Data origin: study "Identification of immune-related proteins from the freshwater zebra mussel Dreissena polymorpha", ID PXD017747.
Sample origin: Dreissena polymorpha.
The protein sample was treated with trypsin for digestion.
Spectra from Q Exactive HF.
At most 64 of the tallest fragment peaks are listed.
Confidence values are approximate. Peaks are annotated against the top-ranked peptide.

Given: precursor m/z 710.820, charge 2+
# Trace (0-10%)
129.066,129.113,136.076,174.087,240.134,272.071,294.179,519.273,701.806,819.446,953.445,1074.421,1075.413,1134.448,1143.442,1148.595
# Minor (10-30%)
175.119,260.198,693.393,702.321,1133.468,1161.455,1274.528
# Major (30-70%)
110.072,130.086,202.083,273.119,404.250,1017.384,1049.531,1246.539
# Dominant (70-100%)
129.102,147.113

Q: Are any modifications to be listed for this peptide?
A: Yes. Modification entry: cyclisation to pyroglutamate on the N-terminus, carbamidomethylation on C2 and carbamidomethylation on C4.

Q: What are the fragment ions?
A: y1 +K 147.113, y2 +L 260.198, y4 +GS 404.250, y5 +D 519.273, b2 +(pyro)-QC(cam) 272.071, b8 1017.384, b9 +G 1074.421, b10 +S 1161.455, b11 +L 1274.528, y1-H2O 129.102, y1-NH3 130.086, b10-H2O 1143.442, a11 1246.539, p-H2O^2+ 701.806, Imm-R 129.113

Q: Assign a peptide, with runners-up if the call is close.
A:
1) (pyro)-QC(cam)TC(cam)NRVDGSLK - 0.99
Further peaks fit a co-eluting peptide: NSAVTEVQGMEKK/2 at m/z 710.86, with b2 202.083, b3 273.119, y7 819.446, y9 1049.531, y10 1148.595